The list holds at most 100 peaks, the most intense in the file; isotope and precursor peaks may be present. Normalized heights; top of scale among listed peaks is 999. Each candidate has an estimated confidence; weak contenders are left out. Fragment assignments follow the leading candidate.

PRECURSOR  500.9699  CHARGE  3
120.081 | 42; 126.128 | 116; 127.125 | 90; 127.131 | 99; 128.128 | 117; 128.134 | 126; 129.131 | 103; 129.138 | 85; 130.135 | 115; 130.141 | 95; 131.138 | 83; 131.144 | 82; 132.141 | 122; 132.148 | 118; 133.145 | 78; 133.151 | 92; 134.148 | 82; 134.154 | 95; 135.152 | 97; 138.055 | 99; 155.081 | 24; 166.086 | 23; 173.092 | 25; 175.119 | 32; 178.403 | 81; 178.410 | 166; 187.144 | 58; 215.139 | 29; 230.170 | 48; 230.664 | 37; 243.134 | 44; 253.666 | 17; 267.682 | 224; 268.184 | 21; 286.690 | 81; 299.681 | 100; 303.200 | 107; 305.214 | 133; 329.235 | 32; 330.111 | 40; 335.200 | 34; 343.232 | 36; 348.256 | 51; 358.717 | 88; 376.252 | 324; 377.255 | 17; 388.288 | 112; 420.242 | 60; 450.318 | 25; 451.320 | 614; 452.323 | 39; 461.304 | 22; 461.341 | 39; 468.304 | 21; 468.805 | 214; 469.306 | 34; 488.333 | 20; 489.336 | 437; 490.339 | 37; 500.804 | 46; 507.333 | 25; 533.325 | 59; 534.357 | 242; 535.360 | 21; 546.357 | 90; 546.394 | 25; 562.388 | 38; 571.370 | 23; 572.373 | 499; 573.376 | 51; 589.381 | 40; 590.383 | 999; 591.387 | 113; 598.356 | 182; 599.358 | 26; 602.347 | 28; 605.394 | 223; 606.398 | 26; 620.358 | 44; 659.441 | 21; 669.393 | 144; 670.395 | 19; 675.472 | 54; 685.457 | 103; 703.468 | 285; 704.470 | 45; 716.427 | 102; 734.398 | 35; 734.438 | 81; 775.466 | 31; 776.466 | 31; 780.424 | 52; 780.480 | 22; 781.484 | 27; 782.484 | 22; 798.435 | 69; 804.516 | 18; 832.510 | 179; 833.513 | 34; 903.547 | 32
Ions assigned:
* 126.128 = tag reporter
* 127.125 = tag reporter
* 127.131 = tag reporter
* 128.128 = tag reporter
* 128.134 = tag reporter
* 129.131 = tag reporter
* 129.138 = tag reporter
* 130.135 = tag reporter
* 130.141 = tag reporter
* 131.138 = tag reporter
* 131.144 = tag reporter
* 132.141 = tag reporter
* 132.148 = tag reporter
* 133.145 = tag reporter
* 133.151 = tag reporter
* 134.148 = tag reporter
* 134.154 = tag reporter
* 135.152 = tag reporter
* 267.682 = y2-CH4SO++
* 268.184 = y2-CH4SO++ M+1
* 299.681 = y2++
* 303.200 = y3-CH4SO++
* 305.214 = intact tag
* 335.200 = y3++
* 451.320 = y1+
* 452.323 = y1+ M+1
* 533.325 = b2+
* 534.357 = y2-CH4SO+
* 535.360 = y2-CH4SO+ M+1
* 598.356 = y2+
* 599.358 = y2+ M+1
* 605.394 = y3-CH4SO+
* 606.398 = y3-CH4SO+ M+1
* 669.393 = y3+
* 670.395 = y3+ M+1
* 804.516 = a5+
* 832.510 = b5+
* 833.513 = b5+ M+1
* 903.547 = b6+
Proposed peptide: (+304.21)-IDLSVAM(+15.99)K(+304.21), probability 0.80

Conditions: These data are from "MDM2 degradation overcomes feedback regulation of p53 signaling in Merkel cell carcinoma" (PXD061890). Species of origin: Homo sapiens. Digestion protease: trypsin. Tandem mass spectra were obtained on Orbitrap Fusion Lumos by means of HCD fragmentation.